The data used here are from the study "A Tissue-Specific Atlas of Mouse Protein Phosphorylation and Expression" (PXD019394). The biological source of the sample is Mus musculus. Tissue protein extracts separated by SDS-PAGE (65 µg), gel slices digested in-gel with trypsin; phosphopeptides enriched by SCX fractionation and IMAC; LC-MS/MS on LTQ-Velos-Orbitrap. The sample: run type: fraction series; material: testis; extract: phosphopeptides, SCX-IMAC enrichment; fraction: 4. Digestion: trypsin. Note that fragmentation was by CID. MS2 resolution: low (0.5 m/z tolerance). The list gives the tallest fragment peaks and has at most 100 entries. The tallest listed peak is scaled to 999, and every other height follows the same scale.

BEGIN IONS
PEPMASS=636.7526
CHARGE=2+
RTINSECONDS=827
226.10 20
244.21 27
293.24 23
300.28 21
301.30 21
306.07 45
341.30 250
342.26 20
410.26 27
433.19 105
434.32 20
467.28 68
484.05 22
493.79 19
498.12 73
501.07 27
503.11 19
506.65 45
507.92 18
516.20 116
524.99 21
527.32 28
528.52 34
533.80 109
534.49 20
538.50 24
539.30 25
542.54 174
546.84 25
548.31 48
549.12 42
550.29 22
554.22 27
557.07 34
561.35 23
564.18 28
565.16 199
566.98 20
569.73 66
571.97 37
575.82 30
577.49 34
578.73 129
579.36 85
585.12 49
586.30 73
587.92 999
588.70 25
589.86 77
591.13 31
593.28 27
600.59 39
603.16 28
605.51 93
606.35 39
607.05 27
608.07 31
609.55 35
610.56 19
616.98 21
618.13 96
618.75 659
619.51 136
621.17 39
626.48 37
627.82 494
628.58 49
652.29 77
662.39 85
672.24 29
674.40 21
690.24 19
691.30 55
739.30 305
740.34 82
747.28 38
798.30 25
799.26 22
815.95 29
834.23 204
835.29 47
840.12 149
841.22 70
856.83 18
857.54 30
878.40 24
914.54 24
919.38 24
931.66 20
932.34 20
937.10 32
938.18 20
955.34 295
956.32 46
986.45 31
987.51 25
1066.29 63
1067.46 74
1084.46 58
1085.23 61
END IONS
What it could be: {"TSEDTSSGS[Phospho]PPK": 0.98}
Formula: C47H78N13O26P
Error: -0.9 ppm
Bonds covered: 8 of 11
Source protein: Apoptosis inhibitor 5 (Api5, O35841)
Position in protein: 456-467
Species: Mus musculus
Neutral mass: 1271.491 Da
Order taken from the database: T1-S2, G8-S9, P11-K12
Peak annotations: y2 at 244.21, y3 at 341.30, y5 at 565.16, y6 at 652.29, y7 at 739.30, y8 at 840.12, y9 at 955.34, y10 at 1084.46, y10 2+ at 542.54, b4 at 433.19, b6 at 621.17, b9 at 932.34, y2-H2O at 226.10, y4-H3PO4 at 410.26, y5-H3PO4 at 467.28, y6-H3PO4 at 554.22, y10-H3PO4 at 986.45, b5-H2O at 516.20, b6-H2O at 603.16, b7-H2O at 690.24, b8-H2O at 747.28, b9-H3PO4 at 834.23, parent-H3PO4 2+ at 587.92, parent-H2O 2+ at 627.82, b4 13C at 434.32, y7 13C at 740.34, b9-H3PO4 13C at 835.29, y8 13C at 841.22, y9 13C at 956.32, y10-H3PO4 13C at 987.51